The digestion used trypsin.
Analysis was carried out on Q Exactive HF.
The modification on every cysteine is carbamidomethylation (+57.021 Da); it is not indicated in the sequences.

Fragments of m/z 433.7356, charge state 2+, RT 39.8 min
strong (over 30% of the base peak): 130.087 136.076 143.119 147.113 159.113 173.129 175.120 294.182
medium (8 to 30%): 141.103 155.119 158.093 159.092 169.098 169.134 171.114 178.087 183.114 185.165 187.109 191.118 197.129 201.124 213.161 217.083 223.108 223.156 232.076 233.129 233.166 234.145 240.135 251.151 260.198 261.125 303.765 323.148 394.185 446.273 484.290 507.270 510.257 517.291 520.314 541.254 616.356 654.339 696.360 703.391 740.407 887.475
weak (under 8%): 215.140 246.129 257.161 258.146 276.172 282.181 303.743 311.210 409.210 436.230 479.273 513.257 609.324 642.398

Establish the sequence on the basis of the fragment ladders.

Precursor m/z 433.7356 at 2+ works out to 865.457 Da neutral mass.

y ions read from the C-terminal end; the starting point is water plus a proton (19.018):
y1 147.113: +128.095 = K
y2 294.182: +147.069 = F
y3 409.210: +115.028 = D
y4 510.257: +101.047 = T
y5 609.324: +99.067 = V
y6 696.360: +87.036 = S
How far from the last y ion to MH+? 170.10 = a gap consistent with A + V, or G + L/I

Beginning at a proton (1.007), read the b ions from the N-terminus:
b2 171.114: +170.107 = a gap consistent with A + V, or G + L/I
b3 258.146: +87.032 = S

Combined: <170.107>SVTDFK. These steps give only the mass of each gap.

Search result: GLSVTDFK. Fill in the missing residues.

The gap of 170.107 is GL, calculated 170.106.
Calculated mass 865.455 Da; observed 865.457 Da.

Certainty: 0.99
Labelled peaks:
147.113  y1 +K
294.182  y2 +F
409.210  y3 +D
510.257  y4 +T
609.324  y5 +V
696.360  y6 +S
171.114  b2 +GL
258.146  b3 +S
130.087  y1-17
276.172  y2-18
240.135  b3-18
143.119  a2